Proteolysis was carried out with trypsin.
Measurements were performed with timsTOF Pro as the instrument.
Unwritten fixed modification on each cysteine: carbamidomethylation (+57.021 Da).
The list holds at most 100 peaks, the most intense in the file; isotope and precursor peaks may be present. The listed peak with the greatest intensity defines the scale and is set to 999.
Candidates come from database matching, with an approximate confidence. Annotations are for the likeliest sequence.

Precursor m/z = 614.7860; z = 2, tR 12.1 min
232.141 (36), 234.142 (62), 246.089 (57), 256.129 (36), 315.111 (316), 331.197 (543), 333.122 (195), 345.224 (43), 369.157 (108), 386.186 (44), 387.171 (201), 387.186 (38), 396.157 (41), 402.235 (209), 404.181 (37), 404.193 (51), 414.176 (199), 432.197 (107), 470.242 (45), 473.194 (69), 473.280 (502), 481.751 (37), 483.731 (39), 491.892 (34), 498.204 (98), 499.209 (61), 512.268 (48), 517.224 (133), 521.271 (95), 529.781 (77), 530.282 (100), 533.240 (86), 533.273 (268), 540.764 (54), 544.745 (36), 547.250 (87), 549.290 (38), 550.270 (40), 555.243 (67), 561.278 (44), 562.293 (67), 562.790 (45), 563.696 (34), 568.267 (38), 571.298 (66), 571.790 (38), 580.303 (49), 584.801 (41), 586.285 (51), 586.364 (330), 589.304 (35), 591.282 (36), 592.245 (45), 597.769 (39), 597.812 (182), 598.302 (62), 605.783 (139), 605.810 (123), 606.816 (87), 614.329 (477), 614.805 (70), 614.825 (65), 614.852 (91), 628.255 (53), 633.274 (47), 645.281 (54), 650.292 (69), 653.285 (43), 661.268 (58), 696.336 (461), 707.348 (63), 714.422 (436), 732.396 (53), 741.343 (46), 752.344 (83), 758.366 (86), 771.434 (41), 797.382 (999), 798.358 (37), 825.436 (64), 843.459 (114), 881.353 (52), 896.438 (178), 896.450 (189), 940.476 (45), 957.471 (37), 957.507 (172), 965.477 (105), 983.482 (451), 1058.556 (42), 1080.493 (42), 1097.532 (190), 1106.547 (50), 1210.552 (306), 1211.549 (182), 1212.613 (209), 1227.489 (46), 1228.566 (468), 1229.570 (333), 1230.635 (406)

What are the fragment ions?
mz,ion
234.142,y2 +SK
331.197,y3 +P
402.235,y4 +A
533.273,y5 +M
696.336,y6 +Y
797.382,y7 +T
896.450,y8 +V
983.482,y9 +S
1097.532,y10 +N
246.089,b2 +MN
333.122,b3 +S
533.240,b5 +VT
965.477,y9-H2O
483.731,y9-NH3 2+
1080.493,y10-NH3
315.111,b3-H2O
414.176,b4-H2O
881.353,b8-NH3
605.783,parent-H2O 2+
1228.566,parent
256.129,int(APS)
387.171,int(MAPS)
396.157,int(TYM)
1229.570,parent isotope

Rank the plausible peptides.
MNSVTYMAPSK
Posterior probability: 0.99

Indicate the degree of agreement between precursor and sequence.
Calculated m/z: 614.7887; error: -4.3 ppm.